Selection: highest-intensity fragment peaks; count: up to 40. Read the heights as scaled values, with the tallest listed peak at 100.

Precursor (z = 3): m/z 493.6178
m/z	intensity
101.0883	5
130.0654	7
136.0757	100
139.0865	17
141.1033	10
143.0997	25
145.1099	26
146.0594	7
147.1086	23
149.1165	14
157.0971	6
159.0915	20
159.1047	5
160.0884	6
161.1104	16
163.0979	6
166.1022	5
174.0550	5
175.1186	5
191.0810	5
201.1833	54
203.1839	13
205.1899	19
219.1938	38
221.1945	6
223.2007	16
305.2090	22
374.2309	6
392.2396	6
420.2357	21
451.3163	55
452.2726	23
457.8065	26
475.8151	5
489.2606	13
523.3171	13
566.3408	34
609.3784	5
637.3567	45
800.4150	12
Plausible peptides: {"[+304.2054]-FANYIDK[+304.2054]": "99%"}
Formula: C55[13C]14H107N15[15N]2O18; Cleavages seen: 6 of 6; Taxon: Acanthochromis polyacanthus
Fragment assignments: 451.3163 y1, 566.3408 y2, 452.2726 b1, 523.3171 b2, 637.3567 b3, 800.4150 b4, 136.0757 immonium Y, 305.2090 whole tag

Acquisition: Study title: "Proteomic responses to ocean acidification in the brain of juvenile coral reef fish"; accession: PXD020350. The sample comes from Acanthochromis polyacanthus. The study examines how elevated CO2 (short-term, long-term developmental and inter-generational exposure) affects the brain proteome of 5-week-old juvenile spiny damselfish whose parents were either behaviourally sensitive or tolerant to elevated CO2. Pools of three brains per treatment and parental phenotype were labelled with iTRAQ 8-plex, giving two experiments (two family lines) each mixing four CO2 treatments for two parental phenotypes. The sample: material: whole brain; time: juvenile, 5 weeks old; extract: protein, tryptic peptides, SCX fractionated; mixed channels: control and elevated CO2 (short-term, long-term, inter-generational) for sensitive and tolerant parental phenotypes. Enzymatic digestion was performed using trypsin. MS used: Q Exactive HF.